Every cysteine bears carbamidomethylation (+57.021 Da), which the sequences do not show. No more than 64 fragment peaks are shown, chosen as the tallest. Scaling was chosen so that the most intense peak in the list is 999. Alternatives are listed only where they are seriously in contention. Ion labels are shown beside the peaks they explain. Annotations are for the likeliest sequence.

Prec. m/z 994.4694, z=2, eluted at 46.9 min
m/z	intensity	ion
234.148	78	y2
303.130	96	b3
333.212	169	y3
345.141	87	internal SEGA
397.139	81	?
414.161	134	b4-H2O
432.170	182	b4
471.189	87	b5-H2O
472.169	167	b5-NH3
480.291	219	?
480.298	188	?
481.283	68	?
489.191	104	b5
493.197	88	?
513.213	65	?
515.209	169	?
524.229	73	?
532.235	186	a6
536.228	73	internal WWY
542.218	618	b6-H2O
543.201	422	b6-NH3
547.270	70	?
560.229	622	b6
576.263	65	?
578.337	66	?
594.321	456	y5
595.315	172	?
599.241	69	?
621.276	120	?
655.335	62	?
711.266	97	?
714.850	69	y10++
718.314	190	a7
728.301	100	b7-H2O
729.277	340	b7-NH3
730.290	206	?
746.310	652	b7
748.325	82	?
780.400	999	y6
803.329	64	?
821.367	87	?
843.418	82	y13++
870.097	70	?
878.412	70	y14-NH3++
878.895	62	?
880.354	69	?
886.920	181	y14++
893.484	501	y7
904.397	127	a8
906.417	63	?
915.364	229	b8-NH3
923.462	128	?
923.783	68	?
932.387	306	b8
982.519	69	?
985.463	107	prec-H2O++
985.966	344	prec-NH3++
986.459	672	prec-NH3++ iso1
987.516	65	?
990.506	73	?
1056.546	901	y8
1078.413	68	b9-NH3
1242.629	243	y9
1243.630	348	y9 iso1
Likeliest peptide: TNSEGAWWYIWNFVSK, 99%
Modifications: none
Calculated mass: 1986.9264 Da
Error: -1.1 ppm
Explained intensity: 78%
Backbone bonds with an ion: 12 of 15
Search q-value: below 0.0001
Order taken from the database: T1-N2, N12-F13, S15-K16

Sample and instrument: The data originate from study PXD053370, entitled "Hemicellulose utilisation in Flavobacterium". Species sampled: Flavobacterium sp. F52. The sample: strain: DSM2064 (UW101); material: whole cells; medium: minimal A medium with xyloglucan. Proteins were subjected to digestion with trypsin. Acquisition was done on Orbitrap Fusion.